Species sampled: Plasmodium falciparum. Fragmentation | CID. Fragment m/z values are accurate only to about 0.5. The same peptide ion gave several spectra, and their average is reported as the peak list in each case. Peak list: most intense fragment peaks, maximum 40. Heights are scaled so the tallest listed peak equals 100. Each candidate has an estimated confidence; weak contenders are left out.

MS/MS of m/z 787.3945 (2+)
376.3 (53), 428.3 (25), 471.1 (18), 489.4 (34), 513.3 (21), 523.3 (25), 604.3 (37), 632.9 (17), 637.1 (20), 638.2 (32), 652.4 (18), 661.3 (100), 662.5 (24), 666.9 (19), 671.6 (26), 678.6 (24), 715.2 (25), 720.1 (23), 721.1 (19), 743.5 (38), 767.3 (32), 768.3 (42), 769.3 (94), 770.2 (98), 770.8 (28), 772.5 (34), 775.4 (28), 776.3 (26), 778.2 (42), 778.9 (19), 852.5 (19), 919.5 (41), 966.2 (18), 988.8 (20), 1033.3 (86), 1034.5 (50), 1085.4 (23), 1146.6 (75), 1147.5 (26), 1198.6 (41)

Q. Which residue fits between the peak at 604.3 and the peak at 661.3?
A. They sit 57.0 apart, and that matches glycine (G) (residue mass 57.0).

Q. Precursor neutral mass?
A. 1572.774 Da [(m/z − 1.00728) × 2].

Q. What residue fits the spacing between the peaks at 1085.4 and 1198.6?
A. A difference of 113.2 is observed; it matches leucine or isoleucine (L/I), residue mass 113.1.

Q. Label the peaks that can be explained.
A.
376.3	y3
489.4	y4
604.3	y5
661.3	y6
919.5	y8
1033.3	y9
1146.6	y10
428.3	b4
1085.4	b10
1198.6	b11
678.6	y12-H2O^2+
523.3	b5-H2O
513.3	a5
778.2	p-H2O^2+
662.5	y6 isotope
1034.5	y9 isotope
1147.5	y10 isotope

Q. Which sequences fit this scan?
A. SLNILNEEGDINSR
Estimated confidence: confident, 99%

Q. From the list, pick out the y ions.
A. y3, y4, y5, y6, y8, y9 and y10.

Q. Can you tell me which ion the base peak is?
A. m/z 661.3: y6, the last 6 residues (GDINSR), charge 1+.

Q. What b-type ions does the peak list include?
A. b4, b10 and b11.

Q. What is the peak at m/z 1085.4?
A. The ion at m/z 1085.4 is b10, corresponding to the first 10 residues (SLNILNEEGD), charge 1+.